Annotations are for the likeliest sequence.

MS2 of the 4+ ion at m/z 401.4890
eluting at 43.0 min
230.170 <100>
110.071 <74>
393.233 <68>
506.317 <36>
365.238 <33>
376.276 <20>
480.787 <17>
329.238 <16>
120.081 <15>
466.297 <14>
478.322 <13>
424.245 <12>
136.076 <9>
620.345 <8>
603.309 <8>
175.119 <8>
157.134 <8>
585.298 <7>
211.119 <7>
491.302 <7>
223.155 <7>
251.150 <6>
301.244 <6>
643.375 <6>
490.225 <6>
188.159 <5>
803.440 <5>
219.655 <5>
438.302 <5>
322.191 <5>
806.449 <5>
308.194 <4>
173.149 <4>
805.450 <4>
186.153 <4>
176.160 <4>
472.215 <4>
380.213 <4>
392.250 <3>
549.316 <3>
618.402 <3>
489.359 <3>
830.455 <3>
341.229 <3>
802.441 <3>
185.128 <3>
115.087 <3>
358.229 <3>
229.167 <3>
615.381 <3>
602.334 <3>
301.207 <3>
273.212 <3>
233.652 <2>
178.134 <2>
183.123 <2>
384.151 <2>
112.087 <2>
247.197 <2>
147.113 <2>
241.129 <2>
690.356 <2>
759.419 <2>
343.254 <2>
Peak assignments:
376.276	y1
491.302	y2
620.345	y3
424.245	y5++
480.787	y6++
549.316	y7++
393.233	b1
506.317	b2
643.375	b3
322.191	b3++
602.334	y3-H2O
759.419	y4-NH3
380.213	y4-NH3++
830.455	y5-NH3
365.238	a1
478.322	a2
615.381	a3
157.134	int. LA-CO
185.128	int. LA
223.155	int. LH-CO
251.150	int. LH
341.229	int. LAR
472.215	int. ARED
110.071	imm. H
112.087	imm. R-NH3
136.076	imm. Y
230.170	cleaved tag
Top candidate: [TMT6plex]-YLHLAREDK[TMT6plex]
Assignment confidence: 0.99
PTMs: a TMT 6/10/11-plex tag on the N-terminus and a TMT 6/10/11-plex tag on K9
Chemical formula: C67[13C]8H121N17[15N]2O19
Theoretical neutral mass: 1601.9295 Da
Error: -1.6 ppm
Intensity explained: 72%
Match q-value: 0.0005
Protein match: Presequence protease, mitochondrial (Pitrm1, Q8K411)
Protein positions: 76-84
Precursor neutral mass: 1601.927 Da
Order not shown by the fragments: A5-R6

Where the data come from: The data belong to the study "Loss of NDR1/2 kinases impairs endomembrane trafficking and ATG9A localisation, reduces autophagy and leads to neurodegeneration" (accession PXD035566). Sample source (organism): Mus musculus. Proteins were subjected to digestion with trypsin. Instrument: Orbitrap Eclipse; fragmentation: HCD.